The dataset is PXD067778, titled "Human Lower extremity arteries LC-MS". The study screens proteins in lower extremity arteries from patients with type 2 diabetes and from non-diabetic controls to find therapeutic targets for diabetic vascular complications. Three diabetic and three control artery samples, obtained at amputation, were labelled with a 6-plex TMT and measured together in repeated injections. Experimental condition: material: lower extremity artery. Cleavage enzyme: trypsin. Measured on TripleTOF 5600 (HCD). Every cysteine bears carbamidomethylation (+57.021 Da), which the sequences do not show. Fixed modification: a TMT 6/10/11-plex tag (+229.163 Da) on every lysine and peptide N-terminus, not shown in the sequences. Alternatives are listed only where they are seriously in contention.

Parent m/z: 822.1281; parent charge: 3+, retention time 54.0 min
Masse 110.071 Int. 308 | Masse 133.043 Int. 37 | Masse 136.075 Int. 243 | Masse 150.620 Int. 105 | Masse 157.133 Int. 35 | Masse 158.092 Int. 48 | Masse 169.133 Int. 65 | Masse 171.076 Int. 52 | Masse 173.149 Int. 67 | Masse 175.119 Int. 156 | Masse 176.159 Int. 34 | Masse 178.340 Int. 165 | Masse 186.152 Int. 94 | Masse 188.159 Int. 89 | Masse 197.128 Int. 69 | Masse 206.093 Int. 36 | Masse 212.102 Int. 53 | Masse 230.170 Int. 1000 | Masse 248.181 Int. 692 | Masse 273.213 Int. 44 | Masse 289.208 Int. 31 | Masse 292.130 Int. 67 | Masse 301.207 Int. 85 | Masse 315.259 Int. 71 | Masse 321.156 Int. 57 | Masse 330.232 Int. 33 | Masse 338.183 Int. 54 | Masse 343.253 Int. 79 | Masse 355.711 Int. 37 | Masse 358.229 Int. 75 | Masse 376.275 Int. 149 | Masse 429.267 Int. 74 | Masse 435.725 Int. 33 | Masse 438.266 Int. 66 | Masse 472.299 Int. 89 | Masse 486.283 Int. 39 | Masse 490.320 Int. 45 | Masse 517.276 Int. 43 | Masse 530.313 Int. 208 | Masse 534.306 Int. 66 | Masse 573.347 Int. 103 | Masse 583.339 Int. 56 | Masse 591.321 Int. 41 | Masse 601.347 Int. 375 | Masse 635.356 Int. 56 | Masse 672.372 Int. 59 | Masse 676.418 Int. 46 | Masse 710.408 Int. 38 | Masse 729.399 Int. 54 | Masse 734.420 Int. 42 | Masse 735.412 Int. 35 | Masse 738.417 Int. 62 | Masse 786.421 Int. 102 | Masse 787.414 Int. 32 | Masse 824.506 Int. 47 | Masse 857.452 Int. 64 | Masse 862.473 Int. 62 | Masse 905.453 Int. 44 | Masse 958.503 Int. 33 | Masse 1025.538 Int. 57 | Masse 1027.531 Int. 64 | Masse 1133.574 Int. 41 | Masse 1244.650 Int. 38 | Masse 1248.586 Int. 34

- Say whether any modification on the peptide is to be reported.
  No.

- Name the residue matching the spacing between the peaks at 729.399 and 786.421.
  Subtraction gives 57.022, which matches the residue mass of glycine (G) (57.021).

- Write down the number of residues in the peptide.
  Residues: 17.

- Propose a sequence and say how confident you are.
  LEEAGGATSAQIEMNKK
Reliability: secure, 99%

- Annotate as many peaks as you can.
  230.170  tag ion
315.259  a1
343.253  b1
376.275  y1
472.299  b2
573.347  a3
583.339  b3-H2O
601.347  b3
672.372  b4
729.399  b5
786.421  b6
857.452  b7
958.503  b8
1027.531  b9-H2O
1244.650  b11

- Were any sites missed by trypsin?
  n = 1; after K16.

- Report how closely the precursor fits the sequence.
  With a calculated m/z of 822.1277, the error comes to +0.5 ppm.

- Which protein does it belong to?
  Myosin-2 (MYH2, Q9UKX2), residues 1156 to 1172; the same sequence is also encoded elsewhere (other genes: 2).

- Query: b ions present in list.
  b1, b2, b3, b4, b5, b6, b7, b8 and b11.